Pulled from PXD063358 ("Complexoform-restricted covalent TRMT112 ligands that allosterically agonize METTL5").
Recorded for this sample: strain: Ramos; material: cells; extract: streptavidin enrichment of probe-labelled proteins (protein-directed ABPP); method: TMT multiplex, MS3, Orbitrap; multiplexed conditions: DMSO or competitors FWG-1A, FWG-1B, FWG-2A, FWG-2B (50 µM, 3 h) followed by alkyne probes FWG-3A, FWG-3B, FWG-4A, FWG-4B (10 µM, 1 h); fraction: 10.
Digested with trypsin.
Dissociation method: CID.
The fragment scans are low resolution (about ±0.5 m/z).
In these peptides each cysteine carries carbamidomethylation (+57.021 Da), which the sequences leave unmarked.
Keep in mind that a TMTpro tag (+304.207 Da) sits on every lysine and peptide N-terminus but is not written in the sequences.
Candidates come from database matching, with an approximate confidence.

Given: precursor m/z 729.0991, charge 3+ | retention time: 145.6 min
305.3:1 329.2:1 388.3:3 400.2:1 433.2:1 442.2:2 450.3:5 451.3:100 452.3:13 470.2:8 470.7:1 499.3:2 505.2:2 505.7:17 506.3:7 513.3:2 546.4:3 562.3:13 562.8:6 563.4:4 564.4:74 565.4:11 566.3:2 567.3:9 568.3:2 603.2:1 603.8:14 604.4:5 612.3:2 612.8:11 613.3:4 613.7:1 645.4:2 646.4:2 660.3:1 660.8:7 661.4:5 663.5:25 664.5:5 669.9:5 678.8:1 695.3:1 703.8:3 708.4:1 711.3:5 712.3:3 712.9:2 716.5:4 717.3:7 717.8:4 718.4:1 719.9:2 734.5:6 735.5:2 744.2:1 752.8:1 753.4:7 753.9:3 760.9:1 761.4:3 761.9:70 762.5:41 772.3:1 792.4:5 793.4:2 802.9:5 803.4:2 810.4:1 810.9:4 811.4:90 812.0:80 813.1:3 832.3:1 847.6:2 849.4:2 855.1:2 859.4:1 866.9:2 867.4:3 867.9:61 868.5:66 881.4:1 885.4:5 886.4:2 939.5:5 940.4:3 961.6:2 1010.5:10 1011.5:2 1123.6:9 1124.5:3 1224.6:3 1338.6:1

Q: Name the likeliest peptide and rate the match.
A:
#1 FDPQFALTNIAVLK (99%)

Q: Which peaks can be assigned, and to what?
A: y1 = 451.3 | b12²⁺ = 811.4 | y2 = 564.4 | b11²⁺ or y11²⁺ = 761.9 | b13²⁺ or y13²⁺ = 867.9 | y3 = 663.5 | b6²⁺ = 505.7 | b8-H2O²⁺ = 603.8 | b7²⁺ = 562.3 | y2 M+1 = 565.4 | b8²⁺ = 612.8 | b6 = 1010.5 | b2 = 567.3 | b7 = 1123.6 | b5²⁺ = 470.2 | b9-H2O²⁺ = 660.8 | y4 = 734.5 | b9²⁺ = 669.9 | b5 = 939.5 | b4 = 792.4 | y4-H2O = 716.5 | b7 M+1 = 1124.5 | y2-H2O = 546.4 | b5 M+1 = 940.4 | b8 = 1224.6 | b6 M+1 = 1011.5 | y5 = 847.6 | y4 M+1 = 735.5 | y6 = 961.6 | b4 M+1 = 793.4 | b2 M+1 = 568.3

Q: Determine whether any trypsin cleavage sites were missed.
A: Zero.